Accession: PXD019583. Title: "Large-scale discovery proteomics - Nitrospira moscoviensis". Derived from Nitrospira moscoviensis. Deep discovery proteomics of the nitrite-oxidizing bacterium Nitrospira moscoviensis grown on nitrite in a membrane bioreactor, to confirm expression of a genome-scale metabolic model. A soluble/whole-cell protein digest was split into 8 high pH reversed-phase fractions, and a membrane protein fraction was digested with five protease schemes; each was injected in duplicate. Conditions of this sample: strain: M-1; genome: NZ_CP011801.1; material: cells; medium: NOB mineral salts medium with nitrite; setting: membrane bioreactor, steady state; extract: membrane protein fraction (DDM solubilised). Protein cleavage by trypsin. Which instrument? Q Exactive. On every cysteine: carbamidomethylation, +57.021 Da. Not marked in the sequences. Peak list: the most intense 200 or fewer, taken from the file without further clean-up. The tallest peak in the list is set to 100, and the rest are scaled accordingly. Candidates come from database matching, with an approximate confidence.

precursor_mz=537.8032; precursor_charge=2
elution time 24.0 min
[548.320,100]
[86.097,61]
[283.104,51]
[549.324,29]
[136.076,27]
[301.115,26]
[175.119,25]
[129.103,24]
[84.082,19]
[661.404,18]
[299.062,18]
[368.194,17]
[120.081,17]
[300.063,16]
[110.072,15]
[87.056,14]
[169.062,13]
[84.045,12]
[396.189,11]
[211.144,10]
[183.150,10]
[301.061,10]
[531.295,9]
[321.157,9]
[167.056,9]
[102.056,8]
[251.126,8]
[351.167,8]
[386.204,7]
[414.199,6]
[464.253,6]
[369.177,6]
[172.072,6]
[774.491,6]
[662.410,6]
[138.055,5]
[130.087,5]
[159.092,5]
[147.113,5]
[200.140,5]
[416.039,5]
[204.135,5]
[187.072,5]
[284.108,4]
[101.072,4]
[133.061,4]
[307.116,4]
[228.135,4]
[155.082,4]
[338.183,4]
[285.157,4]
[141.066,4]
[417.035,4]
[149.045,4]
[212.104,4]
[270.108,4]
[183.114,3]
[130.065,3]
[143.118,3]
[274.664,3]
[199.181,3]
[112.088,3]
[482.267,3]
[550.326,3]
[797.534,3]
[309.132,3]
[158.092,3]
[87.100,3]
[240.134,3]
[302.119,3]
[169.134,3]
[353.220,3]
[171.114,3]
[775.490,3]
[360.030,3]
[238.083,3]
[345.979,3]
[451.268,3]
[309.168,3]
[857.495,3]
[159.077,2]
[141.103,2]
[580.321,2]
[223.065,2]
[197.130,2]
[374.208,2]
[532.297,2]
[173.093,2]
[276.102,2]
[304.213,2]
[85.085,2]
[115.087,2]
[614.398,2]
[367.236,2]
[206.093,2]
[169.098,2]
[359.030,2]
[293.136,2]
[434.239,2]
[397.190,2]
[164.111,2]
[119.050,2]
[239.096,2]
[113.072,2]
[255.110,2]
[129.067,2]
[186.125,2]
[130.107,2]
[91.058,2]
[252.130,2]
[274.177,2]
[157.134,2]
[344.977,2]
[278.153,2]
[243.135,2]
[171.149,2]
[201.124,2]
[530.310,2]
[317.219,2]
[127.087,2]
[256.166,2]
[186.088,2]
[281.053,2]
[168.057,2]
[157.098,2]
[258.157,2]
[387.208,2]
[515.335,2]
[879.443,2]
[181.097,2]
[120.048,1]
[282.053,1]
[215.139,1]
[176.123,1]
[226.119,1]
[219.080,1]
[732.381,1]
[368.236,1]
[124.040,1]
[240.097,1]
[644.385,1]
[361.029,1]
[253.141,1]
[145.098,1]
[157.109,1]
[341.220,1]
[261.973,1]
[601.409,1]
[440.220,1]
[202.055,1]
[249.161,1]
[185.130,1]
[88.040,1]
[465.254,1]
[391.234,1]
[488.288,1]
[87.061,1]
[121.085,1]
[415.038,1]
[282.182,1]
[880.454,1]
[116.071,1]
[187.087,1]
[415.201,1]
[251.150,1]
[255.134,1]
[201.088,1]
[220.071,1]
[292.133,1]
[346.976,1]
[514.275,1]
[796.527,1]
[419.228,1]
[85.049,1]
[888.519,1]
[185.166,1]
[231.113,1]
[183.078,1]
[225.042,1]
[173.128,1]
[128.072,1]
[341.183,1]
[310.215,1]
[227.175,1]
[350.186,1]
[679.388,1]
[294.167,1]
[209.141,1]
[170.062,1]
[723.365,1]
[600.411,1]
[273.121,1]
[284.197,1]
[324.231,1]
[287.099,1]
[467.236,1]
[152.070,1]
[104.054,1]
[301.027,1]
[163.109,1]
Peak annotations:
84.05,immonium E-H2O
85.05,immonium E-H2O iso1
86.10,immonium L/I
87.06,immonium N
87.10,immonium L/I iso1
102.06,a(1)
112.09,immonium R-NH3
136.08,immonium Y
157.11,y(1)-H2O
158.09,y(1)-NH3
159.08,a(2)
169.06,b(2)-H2O
172.07,internal GN
175.12,y(1)
176.12,y(1) iso1
183.15,internal IP-CO
187.07,b(2)
199.18,internal LI-CO
200.14,internal NL-CO
211.14,internal IP
227.18,internal LI
228.14,internal NL
273.12,a(3)
274.66,y(4)^2
283.10,b(3)-H2O
284.11,b(3)-H2O iso1
285.16,internal GNL
301.12,b(3)
302.12,b(3) iso1
321.16,y(2)-NH3
324.23,internal LIP
338.18,y(2)
341.22,internal NLI
374.21,internal PLY
386.20,a(4)
387.21,a(4) iso1
396.19,b(4)-H2O
397.19,b(4)-H2O iso1
414.20,b(4)
415.20,b(4) iso1
434.24,y(3)-NH3
451.27,y(3)
530.31,y(4)-H2O
531.30,y(4)-NH3
532.30,y(4)-NH3 iso1
548.32,y(4)
549.32,y(4) iso1
550.33,y(4) iso2
661.40,y(5)
662.41,y(5) iso1
774.49,y(6)
775.49,y(6) iso1
What it could be:
#1 EGNLIPLYR | confident, 99%
Modified residues: none | Chemical formula: C49H79N13O14 | Monoisotopic mass: 1073.5869 Da | Share of listed intensity explained: 55% | Cleavages seen: 7 of 8 | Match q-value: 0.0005 | Protein: Anthranilate synthase component 1 (trpE, A0A0K2GCN8) | Organism: Nitrospira moscoviensis | Neutral mass: 1073.592 Da
Likely interfering peptide: AGM(+15.99)PVLGILGK (2+, m/z 536.32): b(2) 129.07, y(1) 147.11, y(2) 204.14, b(3) 276.10, y(3) 317.22, y(6) 600.41, y(8) 796.53